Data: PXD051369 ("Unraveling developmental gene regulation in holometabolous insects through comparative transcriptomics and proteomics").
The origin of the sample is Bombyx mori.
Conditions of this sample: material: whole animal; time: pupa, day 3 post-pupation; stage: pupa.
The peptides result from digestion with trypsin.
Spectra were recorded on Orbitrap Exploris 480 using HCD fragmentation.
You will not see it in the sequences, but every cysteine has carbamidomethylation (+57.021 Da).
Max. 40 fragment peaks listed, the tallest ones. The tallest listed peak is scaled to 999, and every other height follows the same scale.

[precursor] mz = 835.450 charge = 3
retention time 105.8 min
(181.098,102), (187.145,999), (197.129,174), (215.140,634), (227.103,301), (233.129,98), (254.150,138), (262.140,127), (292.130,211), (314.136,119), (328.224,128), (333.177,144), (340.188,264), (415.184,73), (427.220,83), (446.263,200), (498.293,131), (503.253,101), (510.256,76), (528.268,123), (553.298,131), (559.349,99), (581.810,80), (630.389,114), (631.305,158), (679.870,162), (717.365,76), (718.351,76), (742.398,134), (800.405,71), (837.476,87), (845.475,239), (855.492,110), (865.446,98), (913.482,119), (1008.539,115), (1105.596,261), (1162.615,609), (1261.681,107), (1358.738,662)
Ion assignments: 262.14 is y2 +DK | 333.18 is y3 +A | 446.26 is y4 +L | 559.35 is y5 +I | 630.39 is y6 +A | 845.48 is y8 +SQ | 1008.54 is y9 +Y | 1105.60 is y10 +P | 553.30 is y10^2 | 1162.62 is y11 +G | 581.81 is y11^2 | 1261.68 is y12 +V | 1358.74 is y13 +P | 679.87 is y13^2 | 215.14 is b2 +TI | 328.22 is b3 +I | 742.40 is b7 | 855.49 is b8 +I | 197.13 is b2-H2O | 498.29 is b5-H2O | 837.48 is b8-H2O | 187.15 is a2 | 227.10 is int(PE) | 254.15 is int(PVG) | 292.13 is int(YQ) | 314.14 is int(SPE) | 340.19 is int(PEI) | 415.18 is int(TSPE) | 427.22 is int(SPEI) | 503.25 is int(PEIY)
Rank 1: TIITSPEIYQPVGPYSQAILADK - very strong
Modified residues: none | Theoretical neutral mass: 2503.3210 Da | Explained intensity: 87% | Bond coverage: 15 of 22 | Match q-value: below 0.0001 | Taxon: Bombyx mori